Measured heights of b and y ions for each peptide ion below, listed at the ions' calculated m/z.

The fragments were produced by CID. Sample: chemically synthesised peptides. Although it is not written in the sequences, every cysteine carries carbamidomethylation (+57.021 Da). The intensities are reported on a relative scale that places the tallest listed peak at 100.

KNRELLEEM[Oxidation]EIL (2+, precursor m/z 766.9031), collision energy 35
701.356: 100 "b11^2"
644.814: 36 "b10^2"
883.500: 17 "b7"
754.457: 15 "b6"
1012.542: 11 "b8"
702.856: 9 "y11^2"
641.373: 8 "b5"
580.292: 6 "b9^2"
528.289: 3 "b4"
1159.578: 3 "b9"
1404.704: 3 "y11"
521.264: 2 "y4"
650.307: 2 "y5"
892.433: 2 "y7"
1288.620: 2 "b10"
399.246: 1 "b3"
506.775: 1 "b8^2"

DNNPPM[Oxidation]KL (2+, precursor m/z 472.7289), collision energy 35
601.338: 100 "y5"
407.232: 57 "y3"
230.077: 46 "b2"
715.381: 25 "y6"
344.120: 21 "b3"
441.173: 19 "b4"
685.261: 19 "b6"
260.197: 15 "y2"
504.285: 14 "y4"
358.194: 13 "y6^2"
813.356: 13 "b7"
415.215: 5 "y7^2"
301.173: 2 "y5^2"

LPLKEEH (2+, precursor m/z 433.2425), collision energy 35
376.701: 100 "y6^2"
655.341: 16 "y5"
752.394: 10 "y6"
710.408: 9 "b6"
211.144: 7 "b2"
542.257: 7 "y4"
285.119: 6 "y2"
328.174: 6 "y5^2"
581.366: 6 "b5"
156.077: 5 "y1"
414.162: 3 "y3"
452.323: 3 "b4"
324.228: 2 "b3"

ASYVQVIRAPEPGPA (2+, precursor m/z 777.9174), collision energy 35
1214.653: 100 "b11"
988.557: 76 "b9"
917.520: 59 "b8"
341.182: 57 "y4"
794.416: 51 "y8"
907.500: 49 "y9"
1368.727: 49 "b13"
567.277: 48 "y6"
638.314: 46 "y7"
733.394: 38 "b14^2"
684.867: 26 "b13^2"
761.419: 24 "b7"
1006.568: 18 "y10"
648.335: 16 "b6"
1134.627: 15 "y11"
567.817: 9 "y11^2"
549.267: 8 "b5"
742.399: 7 "y14^2"
421.208: 6 "b4"
617.351: 6 "y12^2"
698.883: 6 "y13^2"
656.356: 3 "b12^2"
1085.610: 3 "b10"
244.129: 2 "y3"
322.140: 2 "b3"
470.225: 2 "y5"
503.788: 2 "y10^2"
543.309: 2 "b10^2"
607.830: 2 "b11^2"
1233.695: 2 "y12"

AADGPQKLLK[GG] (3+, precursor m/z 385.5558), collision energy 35
506.793: 100 "y8^2"
261.156: 75 "y1"
374.240: 63 "y2"
447.756: 50 "b9^2"
449.279: 32 "y7^2"
420.769: 25 "y6^2"
143.081: 16 "b2"
781.420: 12 "b8"
542.311: 10 "y9^2"
391.214: 8 "b8^2"
258.108: 7 "b3"
334.672: 7 "b7^2"
315.130: 6 "b4"
668.336: 6 "b7"
187.624: 5 "y2^2"
308.213: 5 "y4^2"
412.183: 4 "b5"
487.324: 4 "y3"
540.241: 4 "b6"
244.166: 3 "y3^2"
615.419: 2 "y4"